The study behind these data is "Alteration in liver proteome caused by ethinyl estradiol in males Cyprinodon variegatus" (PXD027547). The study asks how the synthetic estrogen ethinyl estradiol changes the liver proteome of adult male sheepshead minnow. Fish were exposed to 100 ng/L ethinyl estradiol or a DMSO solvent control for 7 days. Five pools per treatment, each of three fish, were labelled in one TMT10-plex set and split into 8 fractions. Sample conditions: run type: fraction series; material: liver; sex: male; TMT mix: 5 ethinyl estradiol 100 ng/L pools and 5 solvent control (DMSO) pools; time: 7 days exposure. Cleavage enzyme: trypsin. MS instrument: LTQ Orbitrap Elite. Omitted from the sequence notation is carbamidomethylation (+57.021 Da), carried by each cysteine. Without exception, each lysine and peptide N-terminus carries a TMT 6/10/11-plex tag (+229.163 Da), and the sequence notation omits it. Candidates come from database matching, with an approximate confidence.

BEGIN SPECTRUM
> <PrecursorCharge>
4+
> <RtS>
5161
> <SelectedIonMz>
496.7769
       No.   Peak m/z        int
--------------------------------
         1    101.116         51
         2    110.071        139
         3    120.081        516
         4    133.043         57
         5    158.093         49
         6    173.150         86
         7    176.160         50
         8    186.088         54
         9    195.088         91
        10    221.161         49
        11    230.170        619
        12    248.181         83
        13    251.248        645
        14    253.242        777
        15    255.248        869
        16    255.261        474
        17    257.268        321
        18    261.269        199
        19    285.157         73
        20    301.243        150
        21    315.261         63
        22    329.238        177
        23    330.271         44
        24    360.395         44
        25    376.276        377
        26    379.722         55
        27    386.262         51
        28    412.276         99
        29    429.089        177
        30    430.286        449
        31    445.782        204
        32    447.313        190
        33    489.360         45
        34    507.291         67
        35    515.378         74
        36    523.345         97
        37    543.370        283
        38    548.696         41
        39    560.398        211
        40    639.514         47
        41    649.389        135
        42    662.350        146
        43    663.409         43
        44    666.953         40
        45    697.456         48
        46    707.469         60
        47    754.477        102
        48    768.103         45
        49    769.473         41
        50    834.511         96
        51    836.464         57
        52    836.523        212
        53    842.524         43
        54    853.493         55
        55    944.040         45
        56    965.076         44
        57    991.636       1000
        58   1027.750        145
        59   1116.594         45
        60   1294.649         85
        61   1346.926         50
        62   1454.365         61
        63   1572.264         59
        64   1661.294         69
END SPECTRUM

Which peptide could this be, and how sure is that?
VTLFGEGCHGHLAK 0.99

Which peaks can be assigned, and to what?
230.170 = intact tag, 120.081 = immonium F, 430.286 = b2, 376.276 = y1, 543.370 = b3, 560.398 = y3, 447.313 = y2, 329.238 = b1, 301.243 = a1, 110.071 = immonium H, 754.477 = y5, 412.276 = b2-H2O, 1294.649 = y10, 515.378 = a3, 133.043 = immonium C(cam), 697.456 = y4

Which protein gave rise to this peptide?
Electron transfer flavoprotein-ubiquinone oxidoreductase (A0A3Q2DRP8), residues 246 to 259 (not unique: other genes encoding it, 1).

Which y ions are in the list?
y1, y2, y3, y4, y5 and y10.

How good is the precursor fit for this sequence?
The mass error is +1.0 ppm, as the calculated m/z is 496.7764.